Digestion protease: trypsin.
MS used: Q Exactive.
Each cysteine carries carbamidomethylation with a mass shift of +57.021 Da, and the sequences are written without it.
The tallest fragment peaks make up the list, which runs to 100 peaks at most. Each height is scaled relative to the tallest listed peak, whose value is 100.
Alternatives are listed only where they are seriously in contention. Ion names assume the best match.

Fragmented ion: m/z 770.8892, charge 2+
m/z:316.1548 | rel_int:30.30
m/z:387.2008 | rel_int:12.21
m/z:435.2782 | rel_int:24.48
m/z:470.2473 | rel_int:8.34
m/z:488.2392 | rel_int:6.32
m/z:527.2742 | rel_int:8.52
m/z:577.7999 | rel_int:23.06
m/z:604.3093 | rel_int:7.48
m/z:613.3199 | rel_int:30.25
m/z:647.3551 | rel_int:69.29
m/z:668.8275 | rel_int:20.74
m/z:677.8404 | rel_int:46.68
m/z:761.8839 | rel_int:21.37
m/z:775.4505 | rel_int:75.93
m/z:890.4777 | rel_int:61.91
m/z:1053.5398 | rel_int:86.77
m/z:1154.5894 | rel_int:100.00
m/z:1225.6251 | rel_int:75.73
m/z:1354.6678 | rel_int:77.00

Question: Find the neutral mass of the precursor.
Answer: 1539.764 Da, from (m/z − 1.00728) × 2.

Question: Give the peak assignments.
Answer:
1154.59	y9
1053.54	y8
1354.67	y11
775.45	y6
1225.63	y10
647.36	y5
890.48	y7
677.84	y11²⁺
316.15	b3
613.32	y10²⁺
435.28	y3
577.80	y9²⁺
761.88	prec-H2O²⁺
668.83	y11-H2O²⁺
527.27	y8²⁺
604.31	y10-H2O²⁺
488.24	b5

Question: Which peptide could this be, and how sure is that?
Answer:
1) SVEATYDKPDIFR	99%

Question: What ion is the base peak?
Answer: At m/z 1154.5894: y9, corresponding to the last 9 residues (TYDKPDIFR), charge 1+.

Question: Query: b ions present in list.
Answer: b3 and b5.

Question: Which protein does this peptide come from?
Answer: Jacalin-related lectin 23 (JAL23, O80948), residues 234 to 246; the same sequence is also encoded elsewhere (other genes: 2).